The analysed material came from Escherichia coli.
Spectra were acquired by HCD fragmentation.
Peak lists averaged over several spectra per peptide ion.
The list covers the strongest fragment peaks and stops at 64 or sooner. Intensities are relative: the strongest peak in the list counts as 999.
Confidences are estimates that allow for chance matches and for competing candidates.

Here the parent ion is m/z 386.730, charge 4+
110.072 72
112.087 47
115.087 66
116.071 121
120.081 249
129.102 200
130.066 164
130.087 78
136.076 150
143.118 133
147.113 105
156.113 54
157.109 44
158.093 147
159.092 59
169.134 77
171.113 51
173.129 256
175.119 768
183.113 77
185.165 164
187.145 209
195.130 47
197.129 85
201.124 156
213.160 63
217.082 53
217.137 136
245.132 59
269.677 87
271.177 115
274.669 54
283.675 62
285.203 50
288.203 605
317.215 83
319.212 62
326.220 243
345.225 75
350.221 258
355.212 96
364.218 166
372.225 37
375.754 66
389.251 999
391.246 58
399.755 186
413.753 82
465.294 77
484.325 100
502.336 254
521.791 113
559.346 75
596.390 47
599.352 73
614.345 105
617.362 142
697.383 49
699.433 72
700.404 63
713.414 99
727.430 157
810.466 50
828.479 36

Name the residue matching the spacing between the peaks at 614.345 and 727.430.
A residue mass of 113.084, that of leucine or isoleucine (L/I), matches the observed gap of 113.085.

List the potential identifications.
RKPTMLVTDLTLR
ID confidence: very strong

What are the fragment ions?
[(175.119, "y1"), (288.203, "y2"), (389.251, "y3"), (195.130, "y3++"), (502.336, "y4"), (617.362, "y5"), (285.203, "b2"), (614.345, "b5"), (727.430, "b6"), (364.218, "b6++"), (413.753, "b7++"), (521.791, "b9++"), (157.109, "y1-H2O"), (158.093, "y1-NH3"), (271.177, "y2-NH3"), (372.225, "y3-NH3"), (484.325, "y4-H2O"), (599.352, "y5-H2O"), (700.404, "y6-H2O"), (465.294, "b4-H2O"), (355.212, "b6-H2O++"), (699.433, "a6"), (173.129, "int. VT-CO"), (183.113, "int. VT-H2O"), (185.165, "int. LV-CO"), (201.124, "int. VT"), (213.160, "int. LV"), (217.082, "int. TD"), (217.137, "int. ML-CO"), (245.132, "int. ML"), (112.087, "Imm-R-NH3")]